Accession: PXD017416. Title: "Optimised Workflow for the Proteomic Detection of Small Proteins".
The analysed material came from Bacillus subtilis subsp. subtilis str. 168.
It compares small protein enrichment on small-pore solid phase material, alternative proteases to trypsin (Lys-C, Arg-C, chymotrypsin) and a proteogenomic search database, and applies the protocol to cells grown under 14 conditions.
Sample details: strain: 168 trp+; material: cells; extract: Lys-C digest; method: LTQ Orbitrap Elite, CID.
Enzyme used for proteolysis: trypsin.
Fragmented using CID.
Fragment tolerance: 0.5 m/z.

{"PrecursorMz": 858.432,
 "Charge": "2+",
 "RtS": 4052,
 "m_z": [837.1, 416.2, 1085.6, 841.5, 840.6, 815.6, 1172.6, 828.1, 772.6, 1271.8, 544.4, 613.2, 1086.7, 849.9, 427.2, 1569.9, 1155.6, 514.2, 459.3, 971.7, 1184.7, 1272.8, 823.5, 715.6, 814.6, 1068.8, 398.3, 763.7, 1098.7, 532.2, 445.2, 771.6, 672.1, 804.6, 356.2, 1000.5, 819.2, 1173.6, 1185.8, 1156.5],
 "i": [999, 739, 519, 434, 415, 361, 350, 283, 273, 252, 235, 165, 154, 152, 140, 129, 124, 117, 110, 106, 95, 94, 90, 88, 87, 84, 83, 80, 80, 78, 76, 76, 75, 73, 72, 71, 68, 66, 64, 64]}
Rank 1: [Carbamyl]-ENSASVNLSNLKPGDK
Probability: 0.90
Monoisotopic mass: 1714.8486 Da
Matched intensity: 62%
Protein: Major biofilm matrix component (tasA, P54507)
Protein positions: 50-65
Order not shown by the fragments: L8-S9, N10-L11, P13-D15
What each peak is:
ion	m/z
b3-H2O	356.2
y4-H2O	398.3
y4	416.2
b4-H2O	427.2
b4	445.2
b5-H2O	514.2
b5	532.2
y5	544.4
b6-H2O	613.2
y13^2	672.1
y14^2	715.6
y15-H2O^2	763.7
y7	771.6
y15^2	772.6
y8-NH3	841.5
y9	971.7
y10	1085.6
y10 M+1	1086.7
b11-NH3	1155.6
b11-NH3 M+1	1156.5
b11	1172.6
b11 M+1	1173.6
y11	1184.7
y11 M+1	1185.8
y12	1271.8
y12 M+1	1272.8
b15	1569.9